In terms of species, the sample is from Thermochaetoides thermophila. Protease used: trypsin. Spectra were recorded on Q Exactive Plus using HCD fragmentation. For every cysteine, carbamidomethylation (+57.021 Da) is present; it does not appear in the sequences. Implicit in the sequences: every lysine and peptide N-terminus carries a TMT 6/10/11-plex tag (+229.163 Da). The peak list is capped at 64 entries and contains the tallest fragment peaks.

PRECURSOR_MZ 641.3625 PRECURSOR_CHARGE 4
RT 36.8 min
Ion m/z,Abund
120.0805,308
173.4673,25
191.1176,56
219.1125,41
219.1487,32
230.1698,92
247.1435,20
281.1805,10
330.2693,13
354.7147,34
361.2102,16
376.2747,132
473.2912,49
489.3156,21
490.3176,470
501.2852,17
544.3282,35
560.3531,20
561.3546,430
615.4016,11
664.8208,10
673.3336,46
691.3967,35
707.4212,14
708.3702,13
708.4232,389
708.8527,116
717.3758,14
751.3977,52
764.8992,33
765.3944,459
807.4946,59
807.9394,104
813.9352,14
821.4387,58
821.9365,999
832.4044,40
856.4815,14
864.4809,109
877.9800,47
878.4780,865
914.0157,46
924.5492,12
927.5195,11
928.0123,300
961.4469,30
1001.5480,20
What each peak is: 120.0805 [imm. F] | 191.1176 [internal FA-28] | 219.1125 [internal FA] | 219.1487 [internal VF-28] | 230.1698 [intact tag] | 247.1435 [internal VF] | 281.1805 [y3(2+)] | 354.7147 [y4(2+)] | 361.2102 [b1] | 376.2747 [y1] | 473.2912 [y2-17] | 490.3176 [y2] | 544.3282 [y3-17] | 561.3546 [y3] | 664.8208 [b9-17(2+)] | 673.3336 [b9(2+)] | 691.3967 [y4-17] | 708.4232 [y4] | 708.8527 [b10(2+)] | 717.3758 [b4] | 765.3944 [b11(2+)] | 807.4946 [y5] | 821.9365 [b12(2+)] | 832.4044 [b5] | 878.4780 [b13(2+)] | 928.0123 [b14(2+)] | 961.4469 [b6] | 1001.5480 [b15(2+)]
Proposed peptide: MLNEDELRDALLLVFANK (99%)
Modified residues: only the fixed ones
Precursor mass error: -3.3 ppm
Bonds covered: 13 of 17
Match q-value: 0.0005
From protein: ADP-ribosylation factor (CTHT_0058060, G0SCQ5)
Measured neutral mass: 2561.421 Da